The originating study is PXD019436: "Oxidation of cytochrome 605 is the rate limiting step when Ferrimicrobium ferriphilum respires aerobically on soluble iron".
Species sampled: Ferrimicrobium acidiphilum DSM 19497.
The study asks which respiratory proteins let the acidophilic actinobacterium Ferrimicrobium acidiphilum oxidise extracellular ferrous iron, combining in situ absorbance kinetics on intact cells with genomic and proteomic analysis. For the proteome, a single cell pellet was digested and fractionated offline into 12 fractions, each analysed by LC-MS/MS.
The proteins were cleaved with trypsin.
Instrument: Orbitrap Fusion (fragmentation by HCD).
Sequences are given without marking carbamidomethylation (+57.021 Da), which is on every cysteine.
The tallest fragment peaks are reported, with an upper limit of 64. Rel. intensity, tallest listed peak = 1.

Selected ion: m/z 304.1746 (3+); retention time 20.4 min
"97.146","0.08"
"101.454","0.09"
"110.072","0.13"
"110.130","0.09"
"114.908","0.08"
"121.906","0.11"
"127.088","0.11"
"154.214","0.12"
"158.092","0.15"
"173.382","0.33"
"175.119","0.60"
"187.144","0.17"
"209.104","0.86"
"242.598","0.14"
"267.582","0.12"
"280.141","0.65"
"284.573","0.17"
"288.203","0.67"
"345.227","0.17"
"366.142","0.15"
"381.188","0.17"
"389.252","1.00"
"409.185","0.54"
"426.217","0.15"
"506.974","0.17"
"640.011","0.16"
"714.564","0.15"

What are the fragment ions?
y(1) +R 175.119 | y(2) +L 288.203 | y(3) +T 389.252 | b(2) +AH 209.104 | b(3) +A 280.141 | b(4) +E 409.185 | y(1)-NH3 158.092 | a(4) 381.188 | imm(H) 110.072

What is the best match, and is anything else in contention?
AHAEITLR
Conf.: very high, 99%
Next best: none found

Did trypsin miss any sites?
The peptide contains none.

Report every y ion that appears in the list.
y1, y2 and y3.